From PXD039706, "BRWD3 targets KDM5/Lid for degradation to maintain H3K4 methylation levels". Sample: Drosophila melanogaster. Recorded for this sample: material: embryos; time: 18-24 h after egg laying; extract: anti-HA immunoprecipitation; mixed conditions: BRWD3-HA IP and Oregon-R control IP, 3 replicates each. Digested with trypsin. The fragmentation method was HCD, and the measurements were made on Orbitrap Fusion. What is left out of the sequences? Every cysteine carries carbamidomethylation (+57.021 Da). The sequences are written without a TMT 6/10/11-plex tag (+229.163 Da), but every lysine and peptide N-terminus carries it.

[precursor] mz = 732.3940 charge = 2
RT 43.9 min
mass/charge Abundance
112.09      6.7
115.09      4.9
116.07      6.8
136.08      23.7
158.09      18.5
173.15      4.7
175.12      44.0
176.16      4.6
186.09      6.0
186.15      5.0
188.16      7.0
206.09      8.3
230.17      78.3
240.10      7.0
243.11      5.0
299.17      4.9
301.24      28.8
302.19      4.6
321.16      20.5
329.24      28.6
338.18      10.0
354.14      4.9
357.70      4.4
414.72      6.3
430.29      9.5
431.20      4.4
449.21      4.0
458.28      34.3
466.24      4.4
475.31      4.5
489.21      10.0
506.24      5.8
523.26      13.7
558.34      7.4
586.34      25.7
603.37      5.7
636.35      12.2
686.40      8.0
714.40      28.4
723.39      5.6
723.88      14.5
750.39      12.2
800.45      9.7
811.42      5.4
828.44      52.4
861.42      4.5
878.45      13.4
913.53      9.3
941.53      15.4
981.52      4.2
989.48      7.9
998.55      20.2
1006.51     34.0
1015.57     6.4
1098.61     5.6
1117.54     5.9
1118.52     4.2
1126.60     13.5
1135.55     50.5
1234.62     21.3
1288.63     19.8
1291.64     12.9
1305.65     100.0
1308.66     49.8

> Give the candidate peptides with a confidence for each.
VEQQNLGQYR, probability 0.99

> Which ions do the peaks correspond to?
- immonium R-NH3, 112.09
- immonium Y, 136.08
- y1-NH3, 158.09
- y1, 175.12
- int(GQ), 186.09
- whole tag, 230.17
- int(QN), 243.11
- int(LGQ), 299.17
- a1, 301.24
- y2-NH3, 321.16
- b1, 329.24
- y2, 338.18
- a2, 430.29
- y3-NH3, 449.21
- b2, 458.28
- y3, 466.24
- y4-NH3, 506.24
- y4, 523.26
- a3, 558.34
- b3, 586.34
- y5, 636.35
- a4, 686.40
- b4, 714.40
- prec-H2O++, 723.39
- prec-NH3++, 723.88
- y6, 750.39
- a5, 800.45
- b5-NH3, 811.42
- b5, 828.44
- y7-NH3, 861.42
- y7, 878.45
- a6, 913.53
- b6, 941.53
- b7-NH3, 981.52
- y8-NH3, 989.48
- b7, 998.55
- y8, 1006.51
- a8, 1098.61
- y9-H2O, 1117.54
- y9-NH3, 1118.52
- b8, 1126.60
- y9, 1135.55